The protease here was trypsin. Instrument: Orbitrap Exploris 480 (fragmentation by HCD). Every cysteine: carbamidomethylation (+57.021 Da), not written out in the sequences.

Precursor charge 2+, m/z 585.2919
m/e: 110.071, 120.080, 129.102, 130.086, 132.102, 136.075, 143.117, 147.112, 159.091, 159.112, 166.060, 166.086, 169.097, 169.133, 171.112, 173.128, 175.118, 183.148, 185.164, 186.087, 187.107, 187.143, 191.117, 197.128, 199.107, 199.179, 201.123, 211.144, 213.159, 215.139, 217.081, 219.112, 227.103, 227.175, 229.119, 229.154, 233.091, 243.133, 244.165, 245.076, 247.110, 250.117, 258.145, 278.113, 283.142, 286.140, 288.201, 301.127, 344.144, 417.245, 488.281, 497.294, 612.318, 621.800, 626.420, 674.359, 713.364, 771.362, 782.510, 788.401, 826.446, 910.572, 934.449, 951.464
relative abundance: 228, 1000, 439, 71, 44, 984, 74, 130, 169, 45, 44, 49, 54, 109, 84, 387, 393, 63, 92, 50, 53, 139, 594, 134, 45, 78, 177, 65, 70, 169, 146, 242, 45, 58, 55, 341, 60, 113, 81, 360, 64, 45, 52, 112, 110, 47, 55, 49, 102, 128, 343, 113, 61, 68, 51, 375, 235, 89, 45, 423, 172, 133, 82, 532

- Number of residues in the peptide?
  The peptide is 9 residues long.

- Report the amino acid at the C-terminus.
  R, that is, arginine.

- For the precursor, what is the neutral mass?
  (m/z − 1.00728) × 2 = 1168.569 Da.

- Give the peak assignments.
  y1 +R = 175.118; y3 +LE = 417.245; y4 +A = 488.281; y5 +W = 674.359; y6 +N = 788.401; y7 +Y = 951.464; b2 +AF = 219.112; a2 = 191.117; LE-CO internal = 215.139; LE internal = 243.133; YN-CO internal = 250.117; YN internal = 278.113; NW internal = 301.127; Imm-F = 120.080; Imm-Y = 136.075; Imm-W = 159.091

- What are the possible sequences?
  AFYNWALER, 99%

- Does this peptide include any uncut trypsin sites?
  Zero.

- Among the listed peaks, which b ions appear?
  b2.

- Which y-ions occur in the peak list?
  y1, y3, y4, y5, y6 and y7.